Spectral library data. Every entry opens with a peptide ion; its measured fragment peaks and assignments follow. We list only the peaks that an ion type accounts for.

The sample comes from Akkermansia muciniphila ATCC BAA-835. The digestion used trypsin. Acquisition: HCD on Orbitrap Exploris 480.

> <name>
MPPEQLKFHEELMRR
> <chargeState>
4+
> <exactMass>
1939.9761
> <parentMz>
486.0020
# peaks
- m=104.053 h=561 = imm(M)
- m=120.081 h=44 = imm(F)
- m=175.119 h=127 = y1
- m=199.108 h=122 = internal PE-CO
- m=201.105 h=97 = a2
- m=227.102 h=149 = internal PE
- m=288.176 h=47 = y4(2+)
- m=352.697 h=51 = y5(2+)
- m=355.161 h=122 = internal PEQ
- m=428.977 h=87 = y13(4+)
- m=429.229 h=67 = y13(4+) iso1
- m=453.241 h=416 = y14(4+)
- m=453.491 h=329 = y14(4+) iso1
- m=468.246 h=57 = internal PEQL
- m=477.252 h=98 = b8-H2O(2+)
- m=539.282 h=66 = y12(3+)
- m=559.282 h=200 = y8(2+)
- m=571.635 h=999 = y13(3+)
- m=603.985 h=754 = y14(3+)
- m=623.329 h=169 = y9(2+)
- m=679.872 h=174 = y10(2+)
- m=734.894 h=44 = y11-H2O(2+)
- m=735.388 h=99 = y11-NH3(2+)
- m=743.901 h=307 = y11(2+)
- m=799.413 h=49 = y12-H2O(2+)
- m=799.914 h=62 = y12-NH3(2+)
- m=808.422 h=288 = y12(2+)
- m=848.436 h=45 = y13-NH3(2+)
- m=856.949 h=340 = y13(2+)
END
Chance of being right: 99%